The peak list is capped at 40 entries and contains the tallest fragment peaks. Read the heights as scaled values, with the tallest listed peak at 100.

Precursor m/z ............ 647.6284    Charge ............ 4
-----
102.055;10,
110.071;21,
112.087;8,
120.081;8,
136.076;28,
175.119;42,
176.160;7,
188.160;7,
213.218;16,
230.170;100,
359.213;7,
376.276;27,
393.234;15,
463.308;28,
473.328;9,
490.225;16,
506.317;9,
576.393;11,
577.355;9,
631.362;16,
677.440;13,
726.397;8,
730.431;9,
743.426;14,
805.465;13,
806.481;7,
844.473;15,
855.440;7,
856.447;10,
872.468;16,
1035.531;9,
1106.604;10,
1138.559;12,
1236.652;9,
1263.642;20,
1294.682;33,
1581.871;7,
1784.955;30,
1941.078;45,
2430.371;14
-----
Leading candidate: [+229.1629]-FLNEQK[+229.1629]NLHSEISGK[+229.1629]R, 0.60
Neutral mass: 2586.484 Da
Peak labels: 102.055 immonium E, 110.071 immonium H, 112.087 immonium R-NH3, 120.081 immonium F, 175.119 y_1, 230.170 intact tag

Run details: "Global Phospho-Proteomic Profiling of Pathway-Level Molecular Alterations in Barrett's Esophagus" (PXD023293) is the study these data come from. The sample was obtained from Homo sapiens. Sample details: material: esophageal biopsy; multiplexed: Barrett's esophagus, paired adjacent normal and non-Barrett's control biopsies. Protein cleavage by trypsin. The spectra were recorded on Q Exactive HF-X. Fragment m/z values are singly charged equivalents where a charge could be assigned, and as recorded otherwise.